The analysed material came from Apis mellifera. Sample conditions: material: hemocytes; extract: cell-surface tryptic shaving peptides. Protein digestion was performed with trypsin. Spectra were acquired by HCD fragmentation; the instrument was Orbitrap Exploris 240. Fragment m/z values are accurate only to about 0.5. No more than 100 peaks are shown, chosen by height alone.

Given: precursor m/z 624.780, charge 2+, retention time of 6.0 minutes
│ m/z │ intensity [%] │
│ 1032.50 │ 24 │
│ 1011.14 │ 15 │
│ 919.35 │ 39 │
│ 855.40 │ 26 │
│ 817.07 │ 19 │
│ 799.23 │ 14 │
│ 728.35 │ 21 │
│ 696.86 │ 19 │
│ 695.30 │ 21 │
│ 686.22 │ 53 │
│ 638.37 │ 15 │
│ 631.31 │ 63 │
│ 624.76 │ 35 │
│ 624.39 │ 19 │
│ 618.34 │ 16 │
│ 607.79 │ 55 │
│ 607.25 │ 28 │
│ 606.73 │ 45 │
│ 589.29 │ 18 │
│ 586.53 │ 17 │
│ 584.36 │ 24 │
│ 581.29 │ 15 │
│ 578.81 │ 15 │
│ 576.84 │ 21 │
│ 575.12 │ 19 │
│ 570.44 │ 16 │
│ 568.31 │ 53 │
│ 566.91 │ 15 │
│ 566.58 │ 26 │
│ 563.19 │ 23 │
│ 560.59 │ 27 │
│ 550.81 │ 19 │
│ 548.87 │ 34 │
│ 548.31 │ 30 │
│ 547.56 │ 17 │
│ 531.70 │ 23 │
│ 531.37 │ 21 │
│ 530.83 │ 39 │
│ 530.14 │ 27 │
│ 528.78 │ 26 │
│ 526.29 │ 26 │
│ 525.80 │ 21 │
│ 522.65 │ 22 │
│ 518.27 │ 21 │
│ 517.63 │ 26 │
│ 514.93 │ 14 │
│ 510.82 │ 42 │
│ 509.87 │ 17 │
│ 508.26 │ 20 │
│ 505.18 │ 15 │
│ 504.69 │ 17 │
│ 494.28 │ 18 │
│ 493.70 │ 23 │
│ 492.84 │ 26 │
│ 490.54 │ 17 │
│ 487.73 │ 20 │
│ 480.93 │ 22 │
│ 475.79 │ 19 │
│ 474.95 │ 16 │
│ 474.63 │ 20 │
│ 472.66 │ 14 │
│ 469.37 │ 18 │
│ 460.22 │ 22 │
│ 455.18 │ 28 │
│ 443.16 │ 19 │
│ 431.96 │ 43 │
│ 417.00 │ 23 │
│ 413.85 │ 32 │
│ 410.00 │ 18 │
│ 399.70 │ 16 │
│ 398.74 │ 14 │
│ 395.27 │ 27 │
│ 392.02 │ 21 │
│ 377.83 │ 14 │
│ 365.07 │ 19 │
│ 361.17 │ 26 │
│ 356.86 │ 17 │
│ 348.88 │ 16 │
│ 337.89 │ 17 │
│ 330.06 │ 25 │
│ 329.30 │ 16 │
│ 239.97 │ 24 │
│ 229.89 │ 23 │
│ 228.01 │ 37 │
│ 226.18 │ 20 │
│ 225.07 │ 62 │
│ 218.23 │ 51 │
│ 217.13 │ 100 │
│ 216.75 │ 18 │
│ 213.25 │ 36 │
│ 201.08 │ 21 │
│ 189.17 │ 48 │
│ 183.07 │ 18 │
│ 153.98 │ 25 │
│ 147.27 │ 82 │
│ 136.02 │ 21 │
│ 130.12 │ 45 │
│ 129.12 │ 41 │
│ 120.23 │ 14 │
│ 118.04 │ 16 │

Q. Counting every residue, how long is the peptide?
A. Number of residues: 11.

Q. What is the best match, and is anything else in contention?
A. SELSHSM[+15.9949]NEAK (99%)

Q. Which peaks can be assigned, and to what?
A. 147.27 y1, 695.30 y6, 919.35 y8, 1032.50 y9, 217.13 b2, 330.06 b3, 129.12 y1-H2O, 189.17 a2, 417.00 y7++ or b4

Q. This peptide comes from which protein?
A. Kinectin isoform X1 (LOC409414, A0A7M7L2R2), residues 594 to 604.

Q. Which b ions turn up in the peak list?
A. b2 and b3.

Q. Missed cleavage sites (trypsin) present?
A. No missed sites.